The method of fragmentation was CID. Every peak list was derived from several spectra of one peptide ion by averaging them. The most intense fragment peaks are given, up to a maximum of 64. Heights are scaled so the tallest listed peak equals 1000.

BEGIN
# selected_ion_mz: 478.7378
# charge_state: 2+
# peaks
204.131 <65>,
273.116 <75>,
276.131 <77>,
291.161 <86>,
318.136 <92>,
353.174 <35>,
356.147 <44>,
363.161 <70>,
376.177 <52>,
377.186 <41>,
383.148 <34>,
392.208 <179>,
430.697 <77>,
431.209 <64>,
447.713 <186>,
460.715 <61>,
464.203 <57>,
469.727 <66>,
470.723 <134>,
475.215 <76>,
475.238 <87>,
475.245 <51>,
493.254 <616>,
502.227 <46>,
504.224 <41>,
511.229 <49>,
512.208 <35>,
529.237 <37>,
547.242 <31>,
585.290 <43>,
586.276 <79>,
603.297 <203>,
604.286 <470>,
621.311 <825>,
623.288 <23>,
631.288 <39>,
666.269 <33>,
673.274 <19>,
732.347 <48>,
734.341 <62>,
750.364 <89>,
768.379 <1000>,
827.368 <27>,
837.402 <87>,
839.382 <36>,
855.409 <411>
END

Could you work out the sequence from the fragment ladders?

The uncharged mass of the precursor at m/z 478.7378 (2+) is 955.461 Da.

Reading the y ions from the C-terminus, with water plus a proton (19.018) as the start:
y2 204.131: +185.113 = a gap that may be G + K (this step gives no order)
y3 291.161: +87.030 = S
y4 392.208: +101.047 = T
y5 493.254: +101.046 = T
y6 621.311: +128.057 = Q
y7 768.379: +147.068 = F
y8 855.409: +87.030 = S
Spacing between the final y ion and MH+: 101.06 = T

Partial sequence: TSFQTTS[185.113 Da].

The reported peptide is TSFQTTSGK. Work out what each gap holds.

GK weighs 185.116, for the gap of 185.113.
Total: 955.461 Da calculated, 955.461 Da from the precursor.

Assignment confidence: near certain, 99%
Assignments: 768.379 (y7); 621.311 (y6); 493.254 (y5); 604.286 (y6-17); 855.409 (y8); 603.297 (y6-18); 392.208 (y4); 318.136 (b3-18); 750.364 (y7-18); 837.402 (y8-18); 291.161 (y3); 276.131 (internal FQ); 363.161 (internal SFQ); 469.727 (p-18^2); 204.131 (y2); 464.203 (b4); 376.177 (y7-17^2); 475.245 (y5-18); 547.242 (b5-18)